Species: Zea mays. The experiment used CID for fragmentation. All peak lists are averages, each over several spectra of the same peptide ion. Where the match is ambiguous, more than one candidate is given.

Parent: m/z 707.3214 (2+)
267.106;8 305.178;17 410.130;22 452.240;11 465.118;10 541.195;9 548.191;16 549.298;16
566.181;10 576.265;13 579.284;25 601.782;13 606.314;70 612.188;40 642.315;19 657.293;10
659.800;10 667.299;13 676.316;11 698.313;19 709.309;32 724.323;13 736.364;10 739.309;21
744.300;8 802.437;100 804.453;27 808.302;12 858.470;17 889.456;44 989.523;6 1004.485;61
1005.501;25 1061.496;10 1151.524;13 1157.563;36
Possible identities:
1) FDM[Oxidation]DSPVGPFGTK	99%
Elemental formula: C63H92N14O21S
Theoretical neutral mass: 1412.6282 Da
Order not fixed by the main ion series: F1-D2, P6-V7, G11-K13
Peak labels: 305.18 y3, 452.24 y4, 549.30 y5, 606.31 y6, 802.44 y8, 889.46 y9, 1004.49 y10, 1151.52 y11, 576.27 y11(2+), 410.13 b3, 612.19 b5, 808.30 b7, 548.19 b5-CH4SO, 744.30 b7-CH4SO, 698.31 parent-H2O(2+), 465.12 int. DM[Oxidation]DS, 1005.50 y10 M+1